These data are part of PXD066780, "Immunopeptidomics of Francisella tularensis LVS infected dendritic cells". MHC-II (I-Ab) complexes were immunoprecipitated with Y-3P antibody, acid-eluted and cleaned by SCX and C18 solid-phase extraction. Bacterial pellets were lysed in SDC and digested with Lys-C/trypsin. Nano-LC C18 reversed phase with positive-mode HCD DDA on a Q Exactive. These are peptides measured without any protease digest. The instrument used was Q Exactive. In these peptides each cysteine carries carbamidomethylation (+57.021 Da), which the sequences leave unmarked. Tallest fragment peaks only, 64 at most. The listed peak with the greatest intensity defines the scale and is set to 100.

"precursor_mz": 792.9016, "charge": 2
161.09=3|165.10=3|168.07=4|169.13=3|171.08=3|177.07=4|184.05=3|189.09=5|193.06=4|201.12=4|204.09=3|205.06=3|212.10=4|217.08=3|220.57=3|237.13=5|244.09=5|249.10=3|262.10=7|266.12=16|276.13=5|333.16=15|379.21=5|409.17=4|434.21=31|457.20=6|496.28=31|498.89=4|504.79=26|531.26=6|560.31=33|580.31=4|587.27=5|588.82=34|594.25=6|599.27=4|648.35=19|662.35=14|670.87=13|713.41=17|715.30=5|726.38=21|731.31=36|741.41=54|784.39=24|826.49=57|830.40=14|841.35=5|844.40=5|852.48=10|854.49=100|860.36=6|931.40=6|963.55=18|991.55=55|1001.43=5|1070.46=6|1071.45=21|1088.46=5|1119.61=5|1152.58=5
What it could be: {"RYNPPIIHQGFQD": 0.99}
Mods: none; Error: +2.6 ppm; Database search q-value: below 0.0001; Protein match: C-C motif chemokine 6 (Ccl6, P27784); Position in protein: 33-45; Species: Mus musculus
Assigned peaks:
212.10 int NP
244.09 y2-H2O
262.10 y2
266.12 int HQ
276.13 int FQ
333.16 int QGF
379.21 int IHQ
409.17 y3
434.21 b3
496.28 b8^2
531.26 b4
560.31 b9^2
580.31 b10-NH3^2
588.82 b10^2
594.25 y5
662.35 b11^2
713.41 a6
726.38 b12^2
731.31 y6
741.41 b6
784.39 prec-NH3^2
826.49 a7
844.40 y7
854.49 b7
963.55 a8
991.55 b8
1119.61 b9